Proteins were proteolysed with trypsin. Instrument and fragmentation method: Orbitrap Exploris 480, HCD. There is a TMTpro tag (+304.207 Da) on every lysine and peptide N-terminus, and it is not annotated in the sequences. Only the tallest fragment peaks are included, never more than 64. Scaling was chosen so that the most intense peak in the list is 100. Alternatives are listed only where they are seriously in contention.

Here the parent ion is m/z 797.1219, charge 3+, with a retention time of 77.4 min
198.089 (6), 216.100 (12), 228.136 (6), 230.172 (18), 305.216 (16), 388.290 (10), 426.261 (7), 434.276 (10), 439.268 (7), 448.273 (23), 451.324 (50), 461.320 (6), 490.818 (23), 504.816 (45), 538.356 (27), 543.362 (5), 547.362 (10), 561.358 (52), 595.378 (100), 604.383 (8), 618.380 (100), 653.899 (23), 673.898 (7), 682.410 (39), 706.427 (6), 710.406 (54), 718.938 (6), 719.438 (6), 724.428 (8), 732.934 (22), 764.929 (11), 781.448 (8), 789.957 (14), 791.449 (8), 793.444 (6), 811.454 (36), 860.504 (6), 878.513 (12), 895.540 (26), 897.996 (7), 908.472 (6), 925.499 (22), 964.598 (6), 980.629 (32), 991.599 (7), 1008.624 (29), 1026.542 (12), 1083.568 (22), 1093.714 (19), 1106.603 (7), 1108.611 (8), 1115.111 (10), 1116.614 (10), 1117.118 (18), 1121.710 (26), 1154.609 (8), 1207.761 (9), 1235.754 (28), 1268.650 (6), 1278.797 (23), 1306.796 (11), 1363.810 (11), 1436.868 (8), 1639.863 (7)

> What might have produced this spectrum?
  RVYATILNAGTNTDGSK	0.99

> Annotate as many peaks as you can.
y1+ at 451.32 | y2+ at 538.36 | y3+ at 595.38 | y4+ at 710.41 | y5+ at 811.45 | y6+ at 925.50 | y7+ at 1026.54 | y8+ at 1083.57 | y9+ at 1154.61 | y10+ at 1268.65 | b1+ at 461.32 | b5+ at 895.54 | b5++ at 448.27 | b6+ at 1008.62 | b6++ at 504.82 | b7+ at 1121.71 | b7++ at 561.36 | b8+ at 1235.75 | b8++ at 618.38 | b9+ at 1306.80 | b9++ at 653.90 | b10+ at 1363.81 | b10++ at 682.41 | b11++ at 732.93 | b12++ at 789.96 | b14++ at 898.00 | y5-H2O+ at 793.44 | y6-NH3+ at 908.47 | b2-NH3+ at 543.36 | b3-NH3+ at 706.43 | b5-NH3+ at 878.51 | b5-H2O++ at 439.27 | b6-NH3+ at 991.60 | b10-NH3++ at 673.90 | b11-NH3++ at 724.43 | b12-NH3++ at 781.45 | a6+ at 980.63 | a7+ at 1093.71 | a8+ at 1207.76 | a9+ at 1278.80 | parent-NH3+++ at 791.45 | internal TN-H2O at 198.09 | internal TN at 216.10 | internal LN at 228.14 | whole tag at 305.22

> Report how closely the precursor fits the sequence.
The calculated m/z comes out at 797.1159, for an error of +7.5 ppm.

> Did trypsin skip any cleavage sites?
Missed sites: 1, after R1.